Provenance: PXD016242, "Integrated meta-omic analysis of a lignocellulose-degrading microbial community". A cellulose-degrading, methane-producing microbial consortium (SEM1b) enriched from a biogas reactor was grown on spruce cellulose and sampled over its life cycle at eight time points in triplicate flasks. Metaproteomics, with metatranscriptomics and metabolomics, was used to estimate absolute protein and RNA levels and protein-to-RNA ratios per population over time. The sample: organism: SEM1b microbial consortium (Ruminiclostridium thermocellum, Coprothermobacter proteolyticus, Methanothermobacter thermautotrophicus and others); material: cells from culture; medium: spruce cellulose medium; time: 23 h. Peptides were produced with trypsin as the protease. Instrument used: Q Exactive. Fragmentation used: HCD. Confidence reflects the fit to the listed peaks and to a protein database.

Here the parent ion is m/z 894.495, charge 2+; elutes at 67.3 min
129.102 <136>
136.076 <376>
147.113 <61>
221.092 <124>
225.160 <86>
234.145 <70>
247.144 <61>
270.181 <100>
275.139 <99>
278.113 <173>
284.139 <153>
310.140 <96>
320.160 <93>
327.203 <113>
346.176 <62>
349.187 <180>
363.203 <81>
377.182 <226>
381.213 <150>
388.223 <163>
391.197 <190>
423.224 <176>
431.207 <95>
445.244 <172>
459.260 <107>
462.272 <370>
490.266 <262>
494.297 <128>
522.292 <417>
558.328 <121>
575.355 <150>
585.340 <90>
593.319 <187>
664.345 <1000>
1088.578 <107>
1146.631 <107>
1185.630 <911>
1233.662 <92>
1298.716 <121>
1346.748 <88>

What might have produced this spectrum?
LGYGVLPPDLVPWFSK
Estimated confidence: 99%
Close rivals: none close

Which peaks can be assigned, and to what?
129.102 y1-H2O; 136.076 imm(Y); 147.113 y1; 221.092 int(GY); 234.145 y2; 270.181 int(GVL); 278.113 int(GYG); 284.139 int(PW); 310.140 int(PPD); 320.160 int(YGV); 363.203 y3-H2O; 377.182 int(GYGV); 381.213 y3; 391.197 b4; 423.224 int(LPPD); 431.207 int(PWF); 462.272 a5; 490.266 b5; 522.292 int(PPDLV); 585.340 b6-H2O; 593.319 y10++; 664.345 y5; 1088.578 y9; 1185.630 y10; 1298.716 y11

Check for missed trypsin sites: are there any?
Zero.

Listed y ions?
y1, y2, y3, y5, y9, y10 and y11.

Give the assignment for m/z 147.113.
m/z 147.113 represents y1, namely the last residue (K), charge 1+.